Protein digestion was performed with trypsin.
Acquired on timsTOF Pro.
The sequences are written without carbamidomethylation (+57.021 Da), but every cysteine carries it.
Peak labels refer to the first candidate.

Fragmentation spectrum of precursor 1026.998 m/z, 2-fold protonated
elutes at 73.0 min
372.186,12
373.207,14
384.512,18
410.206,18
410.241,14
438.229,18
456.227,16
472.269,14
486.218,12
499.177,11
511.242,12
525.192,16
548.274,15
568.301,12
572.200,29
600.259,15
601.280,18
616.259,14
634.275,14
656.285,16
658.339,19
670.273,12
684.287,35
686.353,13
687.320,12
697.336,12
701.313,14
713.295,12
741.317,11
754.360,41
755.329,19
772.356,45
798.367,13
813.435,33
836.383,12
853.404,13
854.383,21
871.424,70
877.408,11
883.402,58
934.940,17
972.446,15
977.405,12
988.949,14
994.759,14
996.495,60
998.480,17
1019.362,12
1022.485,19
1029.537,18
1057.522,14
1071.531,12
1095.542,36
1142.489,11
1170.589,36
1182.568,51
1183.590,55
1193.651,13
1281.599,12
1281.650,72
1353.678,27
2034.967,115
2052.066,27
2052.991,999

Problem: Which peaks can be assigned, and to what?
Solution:
mz,ion
438.229,y3 +QYK
697.336,y5 +MQ
754.360,y6 +G
883.402,y7 +E
996.495,y8 +L
1095.542,y9 +V
548.274,y9 2+
1182.568,y10 +S
1281.650,y11 +V
934.940,y17 2+
486.218,b5
600.259,b6 +N
701.313,b7 +T
772.356,b8 +A
871.424,b9 +V
1057.522,b11 +SV
1170.589,b12 +L
684.287,b7-NH3
755.329,b8-NH3
853.404,b9-H2O
854.383,b9-NH3
2052.991,prec

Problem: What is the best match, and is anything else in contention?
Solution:
- IAADDNTAVSVLEGMQQYK - almost certain, 99%

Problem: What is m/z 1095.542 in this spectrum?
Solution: That's y9 at m/z 1095.542, in other words the last 9 residues (VLEGMQQYK), charge 1+.

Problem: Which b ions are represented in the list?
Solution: b5, b6, b7, b8, b9, b11 and b12.

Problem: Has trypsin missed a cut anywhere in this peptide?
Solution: No.

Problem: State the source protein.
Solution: beta-glucosidase (BKM63_00845, A0A1J7CQJ2), residues 441 to 459; it is shared, with other genes numbering 2.